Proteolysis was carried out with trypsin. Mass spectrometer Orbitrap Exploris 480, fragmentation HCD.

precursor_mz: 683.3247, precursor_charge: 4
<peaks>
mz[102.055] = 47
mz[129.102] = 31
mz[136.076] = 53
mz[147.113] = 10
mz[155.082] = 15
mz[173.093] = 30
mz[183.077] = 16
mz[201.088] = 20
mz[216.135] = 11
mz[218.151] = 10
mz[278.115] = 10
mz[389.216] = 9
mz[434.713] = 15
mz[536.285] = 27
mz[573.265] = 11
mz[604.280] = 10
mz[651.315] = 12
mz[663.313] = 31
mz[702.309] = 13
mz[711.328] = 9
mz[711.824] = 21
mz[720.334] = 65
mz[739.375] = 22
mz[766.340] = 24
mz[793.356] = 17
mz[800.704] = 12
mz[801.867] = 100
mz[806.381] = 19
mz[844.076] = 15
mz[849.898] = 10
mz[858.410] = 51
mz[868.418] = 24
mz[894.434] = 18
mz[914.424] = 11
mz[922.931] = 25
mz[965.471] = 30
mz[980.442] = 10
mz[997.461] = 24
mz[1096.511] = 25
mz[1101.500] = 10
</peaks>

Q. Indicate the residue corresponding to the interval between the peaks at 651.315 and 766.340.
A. The spacing of 115.025 matches aspartate (D), whose residue mass is 115.027.

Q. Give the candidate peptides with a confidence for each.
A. EALSKNNEELYNTQMAKDDFGNAK
ID confidence: confident, 99%

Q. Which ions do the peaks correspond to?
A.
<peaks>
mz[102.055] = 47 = a1+
mz[129.102] = 31 = y1-H2O+
mz[136.076] = 53 = Imm-Y
mz[147.113] = 10 = y1+
mz[155.082] = 15 = ?
mz[173.093] = 30 = a2+
mz[183.077] = 16 = b2-H2O+
mz[201.088] = 20 = b2+
mz[216.135] = 11 = int(SK)
mz[218.151] = 10 = y2+
mz[278.115] = 10 = int(YN)
mz[389.216] = 9 = y4+
mz[434.713] = 15 = b8-H2O++
mz[536.285] = 27 = y5+
mz[573.265] = 11 = ?
mz[604.280] = 10 = y11-NH3++
mz[651.315] = 12 = y6+
mz[663.313] = 31 = y12++
mz[702.309] = 13 = ?
mz[711.328] = 9 = y13-H2O++
mz[711.824] = 21 = y13-NH3++
mz[720.334] = 65 = y13++
mz[739.375] = 22 = b7-H2O+
mz[766.340] = 24 = y7+
mz[793.356] = 17 = y14-NH3++
mz[800.704] = 12 = ?
mz[801.867] = 100 = y14++
mz[806.381] = 19 = y21+++
mz[844.076] = 15 = y22+++
mz[849.898] = 10 = y15-NH3++
mz[858.410] = 51 = y15++
mz[868.418] = 24 = b8-H2O+
mz[894.434] = 18 = y8+
mz[914.424] = 11 = y16-NH3++
mz[922.931] = 25 = y16++
mz[965.471] = 30 = y9+
mz[980.442] = 10 = ?
mz[997.461] = 24 = b9-H2O+
mz[1096.511] = 25 = y10+
mz[1101.500] = 10 = y19++
</peaks>

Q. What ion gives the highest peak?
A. Identity of m/z 801.867: y14++ - the last 14 residues (YNTQMAKDDFGNAK), charge 2+.

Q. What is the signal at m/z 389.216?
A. m/z 389.216 corresponds to y4+, i.e. the last 4 residues (GNAK), charge 1+.